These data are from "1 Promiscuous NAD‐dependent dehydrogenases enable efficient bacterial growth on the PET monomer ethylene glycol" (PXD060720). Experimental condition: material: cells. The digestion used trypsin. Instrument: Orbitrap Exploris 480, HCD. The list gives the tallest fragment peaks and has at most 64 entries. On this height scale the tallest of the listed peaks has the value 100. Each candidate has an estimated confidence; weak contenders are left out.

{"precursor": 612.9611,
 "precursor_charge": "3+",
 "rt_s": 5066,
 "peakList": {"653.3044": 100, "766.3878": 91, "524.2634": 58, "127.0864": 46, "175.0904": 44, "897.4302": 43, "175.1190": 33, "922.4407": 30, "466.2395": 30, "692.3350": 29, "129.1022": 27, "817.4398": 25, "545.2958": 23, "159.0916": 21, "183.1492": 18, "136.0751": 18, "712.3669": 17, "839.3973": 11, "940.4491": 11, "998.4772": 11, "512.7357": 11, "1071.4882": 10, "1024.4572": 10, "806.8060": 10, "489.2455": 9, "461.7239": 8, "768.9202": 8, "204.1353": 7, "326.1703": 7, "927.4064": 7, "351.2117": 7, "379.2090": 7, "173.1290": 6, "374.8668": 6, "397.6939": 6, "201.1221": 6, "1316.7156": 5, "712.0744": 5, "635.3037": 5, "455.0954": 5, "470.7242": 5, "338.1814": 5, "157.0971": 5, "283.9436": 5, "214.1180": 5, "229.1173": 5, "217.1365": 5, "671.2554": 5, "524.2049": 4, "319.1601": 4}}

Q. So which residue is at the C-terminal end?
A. Arginine (R)

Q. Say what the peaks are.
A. 175.1190: y1 +R, 338.1814: y2 +Y, 524.2634: y3 +W, 653.3044: y4 +E, 766.3878: y5 +L, 897.4302: y6 +M, 998.4772: y7 +T, 379.2090: b4, 466.2395: b5 +S, 692.3350: b7 +PE, 839.3973: b8 +F, 940.4491: b9 +T, 470.7242: b9++, 1071.4882: b10 +M, 922.4407: b9-H2O, 461.7239: b9-H2O++, 351.2117: a4, 136.0751: imm(Y), 159.0916: imm(W)

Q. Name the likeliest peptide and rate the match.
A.
#1 GALHSPEFTMLEWYR (0.99)